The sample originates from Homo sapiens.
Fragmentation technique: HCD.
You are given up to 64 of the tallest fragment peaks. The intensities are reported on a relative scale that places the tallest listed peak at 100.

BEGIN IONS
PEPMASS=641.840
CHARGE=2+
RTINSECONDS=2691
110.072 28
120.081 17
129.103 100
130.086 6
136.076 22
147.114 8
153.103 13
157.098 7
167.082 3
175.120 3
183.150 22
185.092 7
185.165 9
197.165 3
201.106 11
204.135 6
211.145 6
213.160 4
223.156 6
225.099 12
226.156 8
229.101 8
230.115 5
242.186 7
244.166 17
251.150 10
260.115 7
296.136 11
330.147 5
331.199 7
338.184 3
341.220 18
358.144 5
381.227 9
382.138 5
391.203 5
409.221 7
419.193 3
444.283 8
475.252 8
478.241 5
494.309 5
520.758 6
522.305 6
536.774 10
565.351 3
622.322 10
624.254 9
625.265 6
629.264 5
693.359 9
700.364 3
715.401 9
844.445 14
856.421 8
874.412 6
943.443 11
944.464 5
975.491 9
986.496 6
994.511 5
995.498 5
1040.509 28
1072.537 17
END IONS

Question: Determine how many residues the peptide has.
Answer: It contains 12 residues.

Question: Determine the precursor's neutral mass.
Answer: M = (m/z − 1.00728) × 2 = 1281.665 Da.

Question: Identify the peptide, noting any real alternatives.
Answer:
1) PLPMEGVDISPK (prob. 99%)

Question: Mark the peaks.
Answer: 147.114 (y1); 244.166 (y2); 331.199 (y3); 444.283 (y4); 715.401 (y7); 844.445 (y8); 975.491 (y9); 1072.537 (y10); 536.774 (y10^2); 211.145 (b2); 129.103 (y1-18); 130.086 (y1-17); 226.156 (y2-18); 183.150 (a2); 358.144 (int(PME)); 629.264 (int(PMEGVD))

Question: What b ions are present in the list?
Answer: b2.